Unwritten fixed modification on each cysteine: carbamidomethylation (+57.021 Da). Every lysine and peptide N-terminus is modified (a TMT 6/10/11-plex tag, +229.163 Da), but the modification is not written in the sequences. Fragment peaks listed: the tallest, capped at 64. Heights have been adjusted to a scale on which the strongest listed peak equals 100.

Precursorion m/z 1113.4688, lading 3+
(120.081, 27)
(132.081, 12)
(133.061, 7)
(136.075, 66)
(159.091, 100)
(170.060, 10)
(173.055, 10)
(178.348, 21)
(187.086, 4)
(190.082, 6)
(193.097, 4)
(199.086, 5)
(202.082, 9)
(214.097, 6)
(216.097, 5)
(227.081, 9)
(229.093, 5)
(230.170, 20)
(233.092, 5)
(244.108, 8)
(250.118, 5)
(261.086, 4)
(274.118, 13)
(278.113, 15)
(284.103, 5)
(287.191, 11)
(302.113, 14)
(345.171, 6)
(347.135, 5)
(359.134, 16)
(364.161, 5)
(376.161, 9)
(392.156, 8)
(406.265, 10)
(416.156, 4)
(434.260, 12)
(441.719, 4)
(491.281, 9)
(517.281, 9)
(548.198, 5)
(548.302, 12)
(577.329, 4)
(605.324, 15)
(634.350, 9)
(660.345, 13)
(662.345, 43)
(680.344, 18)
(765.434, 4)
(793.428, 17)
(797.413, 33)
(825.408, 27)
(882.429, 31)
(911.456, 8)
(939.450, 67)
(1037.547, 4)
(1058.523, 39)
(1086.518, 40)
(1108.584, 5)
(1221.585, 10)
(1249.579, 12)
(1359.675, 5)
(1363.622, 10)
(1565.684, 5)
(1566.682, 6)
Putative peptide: GFGGGGYGGFYNSDGYGGNYNSQGVDWWGN, 0.99
PTMs: only the fixed ones | Formula: C148[13C]4H193N38[15N]O48 | Cleavages seen: 16 of 29 | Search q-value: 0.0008 | Residues the ladder does not order: S13-D14, G15-W27
Peak annotations: 120.081 imm F; 133.061 y(1); 136.075 imm Y; 159.091 imm W; 173.055 y(2)-NH3; 190.082 y(2); 202.082 internal-NS; 216.097 internal-SQ; 229.093 internal-GGN; 230.170 tag ion; 244.108 internal-WG; 250.118 internal-YN-CO; 274.118 internal-DW-CO; 278.113 internal-YN; 287.191 b(1); 302.113 internal-DW; 359.134 y(3)-NH3; 376.161 y(3); 392.156 internal-NYN; 406.265 a(2); 434.260 b(2); 491.281 b(3); 548.302 b(4); 577.329 a(5); 605.324 b(5); 634.350 a(6); 662.345 b(6); 797.413 a(7); 825.408 b(7); 882.429 b(8); 911.456 a(9); 939.450 b(9); 1058.523 a(10); 1086.518 b(10); 1221.585 a(11); 1249.579 b(11); 1363.622 b(12); 1565.684 b(14); 1566.682 b(14) iso1

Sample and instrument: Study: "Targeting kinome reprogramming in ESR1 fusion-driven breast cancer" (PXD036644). Organisms in this study: Homo sapiens and Mus musculus. The study profiles proteome, phosphoproteome and enriched kinome of estrogen receptor-positive breast cancer patient-derived xenograft tumors, including ESR1 fusion-driven models, to find kinase reprogramming that could be targeted. Tumors were compared in multiplexed TMT experiments with deep fractionation and by targeted kinobead assays. Sample details: material: patient-derived xenograft tumor; clinical group: ER-positive breast cancer; fraction: 05. Digestion enzyme: trypsin. Setup: LTQ Orbitrap, HCD.